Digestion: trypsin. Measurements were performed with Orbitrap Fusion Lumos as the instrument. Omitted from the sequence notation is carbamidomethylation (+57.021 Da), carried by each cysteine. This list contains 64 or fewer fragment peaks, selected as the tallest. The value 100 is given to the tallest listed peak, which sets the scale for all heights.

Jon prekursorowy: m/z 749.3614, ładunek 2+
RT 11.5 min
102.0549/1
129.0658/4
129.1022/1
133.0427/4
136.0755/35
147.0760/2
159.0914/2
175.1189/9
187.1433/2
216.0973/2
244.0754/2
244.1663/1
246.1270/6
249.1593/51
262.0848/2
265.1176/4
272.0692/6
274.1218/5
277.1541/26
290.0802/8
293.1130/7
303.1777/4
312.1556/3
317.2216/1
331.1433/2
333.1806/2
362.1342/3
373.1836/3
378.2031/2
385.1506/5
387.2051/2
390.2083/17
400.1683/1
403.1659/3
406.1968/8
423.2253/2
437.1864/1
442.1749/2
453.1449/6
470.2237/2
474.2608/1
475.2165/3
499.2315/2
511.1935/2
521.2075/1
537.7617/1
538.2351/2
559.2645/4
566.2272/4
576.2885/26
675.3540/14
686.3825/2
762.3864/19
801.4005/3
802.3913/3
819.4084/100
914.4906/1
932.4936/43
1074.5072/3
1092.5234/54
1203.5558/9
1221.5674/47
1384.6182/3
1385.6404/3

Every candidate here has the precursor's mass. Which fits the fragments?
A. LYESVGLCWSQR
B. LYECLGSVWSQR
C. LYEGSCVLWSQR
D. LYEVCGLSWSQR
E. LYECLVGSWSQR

B; LYECLGSVWSQR. A count of matched b and y ions gives 9 for A, 14 for B, 9 for C, 9 for D and 12 for E.

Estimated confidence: 99%
Labelled peaks: imm E 102.0549 | imm C(cam) 133.0427 | imm Y 136.0755 | imm W 159.0914 | y1 175.1189 | internal SQ 216.0973 | internal CL-CO 246.1270 | a2 249.1593 | internal EC-CO 262.0848 | internal YE-CO 265.1176 | internal EC-H2O 272.0692 | internal CL 274.1218 | b2 277.1541 | internal EC 290.0802 | internal YE 293.1130 | y2 303.1777 | internal CLG 331.1433 | y3-NH3 373.1836 | a3 378.2031 | internal ECL-H2O 385.1506 | y3 390.2083 | internal ECL 403.1659 | b3 406.1968 | internal YEC 453.1449 | y9-H2O 2+ 537.7617 | a4 538.2351 | y4-NH3 559.2645 | b4 566.2272 | y4 576.2885 | y5 675.3540 | y6 762.3864 | y7-H2O 801.4005 | y7 819.4084 | y8-H2O 914.4906 | y8 932.4936 | y9-H2O 1074.5072 | y9 1092.5234 | y10-H2O 1203.5558 | y10 1221.5674 | y11 1384.6182